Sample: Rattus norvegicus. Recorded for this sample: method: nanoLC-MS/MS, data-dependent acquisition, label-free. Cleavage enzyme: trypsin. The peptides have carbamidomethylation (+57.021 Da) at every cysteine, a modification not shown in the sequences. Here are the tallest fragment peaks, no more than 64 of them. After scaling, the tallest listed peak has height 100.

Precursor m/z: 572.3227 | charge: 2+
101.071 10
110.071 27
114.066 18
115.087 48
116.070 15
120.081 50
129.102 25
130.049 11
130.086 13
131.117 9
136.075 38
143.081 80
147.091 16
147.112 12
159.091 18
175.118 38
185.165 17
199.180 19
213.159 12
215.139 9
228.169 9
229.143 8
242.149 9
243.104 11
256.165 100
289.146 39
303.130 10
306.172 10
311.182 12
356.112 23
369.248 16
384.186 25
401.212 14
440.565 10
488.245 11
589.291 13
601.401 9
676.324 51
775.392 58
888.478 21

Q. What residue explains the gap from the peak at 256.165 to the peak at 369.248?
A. Gap of 113.083 observed, consistent with residue mass 113.084 for leucine or isoleucine (L/I).

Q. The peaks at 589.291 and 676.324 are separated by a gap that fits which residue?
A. Observed 87.033, residue mass 87.032, matched to serine (S).

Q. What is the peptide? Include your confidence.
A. [+43.0058]-VLIVSTSPER
Match confidence: 0.90

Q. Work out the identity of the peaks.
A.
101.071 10 ?
110.071 27 ?
114.066 18 ?
115.087 48 a(1)
116.070 15 ?
120.081 50 ?
129.102 25 ?
130.049 11 ?
130.086 13 ?
131.117 9 ?
136.075 38 ?
143.081 80 b(1)
147.091 16 ?
147.112 12 ?
159.091 18 ?
175.118 38 y(1)
185.165 17 int(IV-CO)
199.180 19 ?
213.159 12 int(IV)
215.139 9 ?
228.169 9 a(2)
229.143 8 ?
242.149 9 ?
243.104 11 ?
256.165 100 b(2)
289.146 39 ?
303.130 10 ?
306.172 10 ?
311.182 12 ?
356.112 23 ?
369.248 16 b(3)
384.186 25 y(3)-NH3
401.212 14 y(3)
440.565 10 ?
488.245 11 y(4)
589.291 13 y(5)
601.401 9 ?
676.324 51 y(6)
775.392 58 y(7)
888.478 21 y(8)

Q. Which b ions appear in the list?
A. b1, b2 and b3.

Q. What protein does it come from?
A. Alpha-1-B glycoprotein like 1 (A1bgl1, F1LYQ4), residues 216 to 225 (not unique: other genes encoding it, 1).